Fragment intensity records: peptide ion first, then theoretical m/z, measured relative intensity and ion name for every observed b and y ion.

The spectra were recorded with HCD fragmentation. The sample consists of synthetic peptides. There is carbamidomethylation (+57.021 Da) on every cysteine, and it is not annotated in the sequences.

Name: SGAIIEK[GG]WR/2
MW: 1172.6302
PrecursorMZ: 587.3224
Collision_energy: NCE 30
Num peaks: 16
145.061 11 b2
175.119 8 y1
216.098 46 b3
329.182 26 b4
361.198 10 y2
423.235 6 y5++
442.266 5 b5
479.777 4 y6++
515.296 2 y7++
571.309 2 b6
603.336 21 y3
732.379 70 y4
813.446 2 b7
845.463 100 y5
958.547 16 y6
1029.584 2 y7

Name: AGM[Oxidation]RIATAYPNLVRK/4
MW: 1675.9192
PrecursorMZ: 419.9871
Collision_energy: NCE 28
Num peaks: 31
129.066 9 b2
147.113 3 y1
216.605 5 b4++
258.187 3 y4++
273.147 4 b5++
303.214 5 y2
308.665 3 b6++
315.208 2 y5++
359.189 7 b7++
363.735 100 y6++
394.708 5 b8++
402.282 20 y3
432.202 8 b4
445.266 31 y7++
467.949 2 y12+++
476.239 3 b9++
480.785 9 y8++
515.366 16 y4
516.961 5 y13+++
531.309 18 y9++
535.968 18 y14+++
545.286 9 b5
566.827 7 y10++
616.324 6 b6
629.409 20 y5
717.371 20 b7
726.462 78 y6
788.408 11 b8
889.525 6 y7
951.472 4 b9
960.562 2 y8

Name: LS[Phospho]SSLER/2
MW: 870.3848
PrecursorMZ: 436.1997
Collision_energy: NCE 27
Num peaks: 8
175.119 30 y1
252.642 2 y4++
281.090 20 b2
304.162 21 y2
417.246 27 y3
504.278 58 y4
591.310 100 y5
758.308 47 y6

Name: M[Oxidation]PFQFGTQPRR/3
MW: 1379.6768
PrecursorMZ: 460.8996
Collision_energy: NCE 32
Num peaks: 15
175.119 39 y1
214.640 4 y3++
245.095 7 b2
278.669 3 y4++
329.193 3 y5++
357.704 31 y6++
392.164 5 b3
428.273 8 y3
431.238 100 y7++
495.267 90 y8++
556.331 2 y4
568.802 91 y9++
617.328 80 y10++
714.401 5 y6
861.469 2 y7

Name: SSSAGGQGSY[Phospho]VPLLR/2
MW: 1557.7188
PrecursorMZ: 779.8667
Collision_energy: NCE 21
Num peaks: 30
175.119 13 y1
262.103 2 b3
288.203 8 y2
333.140 7 b4
390.162 8 b5
401.287 2 y3
447.183 5 b6
498.340 86 y4
556.779 5 y9++
575.242 38 b7
585.289 5 y10++
597.408 20 y5
613.800 18 y11++
632.263 7 b8
649.319 32 y12++
692.835 49 y13++
719.295 8 b9
736.351 4 y14++
840.438 21 y6
927.470 20 y7
962.325 10 b10
984.491 100 y8
1061.394 55 b11
1112.550 4 y9
1158.446 1 b12
1169.571 19 y10
1226.593 25 y11
1271.530 5 b13
1297.630 1 y12
1384.614 8 b14

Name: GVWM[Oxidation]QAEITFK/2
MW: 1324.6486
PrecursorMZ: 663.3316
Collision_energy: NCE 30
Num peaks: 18
147.113 25 y1
157.097 14 b2
294.181 30 y2
343.176 29 b3
395.229 54 y3
490.212 16 b4
492.247 16 y8++
508.313 26 y4
585.287 100 y9++
618.270 2 b5
634.821 3 y10++
637.356 30 y5
689.308 3 b6
708.393 61 y6
836.451 94 y7
931.434 3 b8
983.487 75 y8
1169.566 23 y9

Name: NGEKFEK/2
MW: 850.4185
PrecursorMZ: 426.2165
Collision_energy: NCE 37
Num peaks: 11
147.113 100 y1
172.072 31 b2
276.155 37 y2
301.114 19 b3
369.195 50 y6++
423.224 97 y3
551.319 44 y4
576.278 8 b5
680.361 16 y5
705.320 7 b6
737.383 100 y6

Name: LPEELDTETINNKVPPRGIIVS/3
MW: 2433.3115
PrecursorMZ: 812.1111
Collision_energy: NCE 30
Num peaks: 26
106.050 2 y1
205.118 3 y2
211.144 9 b2
340.187 4 b3
419.761 2 y8++
469.229 13 b4
582.313 3 b5
647.385 2 y12++
697.340 3 b6
741.462 2 y7
754.451 3 y14++
798.909 4 b14++
818.973 2 y15++
838.515 100 y8
869.497 5 y16++
927.010 9 y17++
937.583 19 y9
983.552 8 y18++
1028.478 4 b9
1048.073 10 y19++
1065.678 4 y10
1112.595 13 y20++
1161.121 3 y21++
1179.721 3 y11
1293.764 4 y12
1369.648 2 b12

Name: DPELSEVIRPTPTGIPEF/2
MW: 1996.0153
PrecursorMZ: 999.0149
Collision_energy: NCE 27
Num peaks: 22
166.086 1 y1
213.087 3 b2
295.129 4 y2
342.130 16 b3
392.182 100 y3
455.214 10 b4
505.266 2 y4
542.246 4 b5
619.325 2 b11++
671.288 4 b6
746.886 5 b14++
760.388 4 y7
770.357 10 b7
803.428 4 b15++
958.488 7 y9
1039.542 13 b9
1114.589 12 y10
1227.673 9 y11
1237.642 3 b11
1326.742 3 y12
1542.816 3 y14
1605.848 12 b15

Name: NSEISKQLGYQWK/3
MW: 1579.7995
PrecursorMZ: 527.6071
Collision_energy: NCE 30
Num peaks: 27
147.113 15 y1
202.082 38 b2
312.661 3 y4++
330.172 3 b6++
331.125 18 b3
333.192 27 y2
341.171 3 y5++
394.201 2 b7++
397.713 1 y6++
461.251 13 y3
461.743 1 y7++
479.254 4 b9++
525.790 17 y8++
531.241 1 b5
560.785 14 b10++
569.306 59 y9++
624.314 19 y4
625.848 60 y10++
659.336 5 b6
681.336 100 y5
690.370 43 y11++
733.886 36 y12++
787.394 8 b7
794.420 35 y6
922.478 18 y7
1050.573 5 y8
1137.605 9 y9

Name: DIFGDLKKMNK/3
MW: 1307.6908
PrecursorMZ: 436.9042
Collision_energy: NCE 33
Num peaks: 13
147.113 100 y1
229.118 24 b2
261.156 18 y2
381.239 14 y6++
392.196 12 y3
438.752 14 y7++
467.263 41 y8++
520.291 27 y4
540.797 69 y9++
648.386 29 y5
761.470 16 y6
876.497 10 y7
933.519 20 y8

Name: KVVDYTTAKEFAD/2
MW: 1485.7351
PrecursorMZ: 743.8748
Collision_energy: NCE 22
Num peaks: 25
134.045 1 y1
205.082 6 y2
228.171 17 b2
327.239 17 b3
352.150 12 y3
442.266 45 b4
481.193 6 y4
568.303 13 b10++
605.329 20 b5
609.288 13 y5
641.838 58 b11++
677.356 100 b12++
680.325 10 y6
706.377 12 b6
781.373 13 y7
807.425 9 b7
878.462 17 b8
882.420 17 y8
1006.557 10 b9
1045.484 29 y9
1135.599 10 b10
1160.511 15 y10
1259.579 26 y11
1282.668 2 b11
1358.647 9 y12

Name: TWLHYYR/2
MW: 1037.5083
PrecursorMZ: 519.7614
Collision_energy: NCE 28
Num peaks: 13
175.119 6 y1
288.134 68 b2
319.656 29 y4++
338.182 8 y2
376.198 41 y5++
401.218 5 b3
469.238 21 y6++
501.246 33 y3
538.277 6 b4
638.305 82 y4
701.341 2 b5
751.389 100 y5
937.468 3 y6

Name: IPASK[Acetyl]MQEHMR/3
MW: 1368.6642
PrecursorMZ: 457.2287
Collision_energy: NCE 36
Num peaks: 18
175.119 38 y1
211.144 7 b2
222.113 8 y3++
306.159 34 y2
369.213 2 b4
416.184 2 y6++
443.218 56 y3
501.236 21 y7++
544.752 33 y8++
572.261 49 y4
580.271 26 y9++
628.797 6 y10++
670.359 2 b6
700.320 67 y5
831.360 100 y6
1001.466 20 y7
1088.498 33 y8
1159.535 20 y9